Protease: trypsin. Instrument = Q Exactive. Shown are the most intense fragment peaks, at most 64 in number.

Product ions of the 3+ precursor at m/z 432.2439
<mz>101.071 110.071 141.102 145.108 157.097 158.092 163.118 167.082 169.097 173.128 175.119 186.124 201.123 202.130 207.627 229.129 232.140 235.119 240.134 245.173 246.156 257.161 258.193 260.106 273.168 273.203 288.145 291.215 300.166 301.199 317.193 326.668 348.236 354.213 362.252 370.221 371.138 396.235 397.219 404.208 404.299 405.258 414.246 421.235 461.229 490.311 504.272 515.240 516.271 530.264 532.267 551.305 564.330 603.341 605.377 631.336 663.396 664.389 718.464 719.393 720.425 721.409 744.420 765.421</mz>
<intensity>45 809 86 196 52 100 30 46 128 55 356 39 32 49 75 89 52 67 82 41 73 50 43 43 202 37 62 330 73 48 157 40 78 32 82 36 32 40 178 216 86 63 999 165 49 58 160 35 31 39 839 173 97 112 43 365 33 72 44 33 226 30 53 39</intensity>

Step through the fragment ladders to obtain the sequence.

Precursor record: m/z 432.2439 | charge 3+ | neutral mass 1293.710 Da.

The y ions, taken from the C-terminus, build up from water plus a proton (19.018):
y1 175.119: +156.101 = R
y2 246.156: +71.037 = A
y3 317.193: +71.037 = A
y4 414.246: +97.053 = P
y5 551.305: +137.059 = H
y6 664.389: +113.084 = L/I
Going from the last y ion to the whole peptide (MH+): 630.33 = a stretch of undetermined residues

Take a proton (1.007) as the start and read the b series from the N-terminus:
b1 273.168: +272.161 = Q with the terminal +144.10
b2 404.208: +131.040 = M
b3 532.267: +128.059 = Q
b4 631.336: +99.069 = V
b5 744.420: +113.084 = L/I

Answer: the peptide is (+144.10)-QMQVLHPAAR, with calculated mass 1293.710 Da. Telling L from I takes more than these masses.

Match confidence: 99%
Peak labels: immonium Q at 101.071, immonium H at 110.071, int(PA-CO) at 141.102, intact tag at 145.108, y1-NH3 at 158.092, int(PA) at 169.097, y1 at 175.119, y4^2+ at 207.627, y2-NH3 at 229.129, int(HP) at 235.119, int(PAA) at 240.134, a1 at 245.173, y2 at 246.156, int(MQ) at 260.106, b1 at 273.168, y3-NH3 at 300.166, y3 at 317.193, y4-H2O at 396.235, y4-NH3 at 397.219, b2 at 404.208, y4 at 414.246, a3 at 504.272, b3-NH3 at 515.240, b3 at 532.267, y5 at 551.305, a4 at 603.341, b4 at 631.336, y6 at 664.389, b5 at 744.420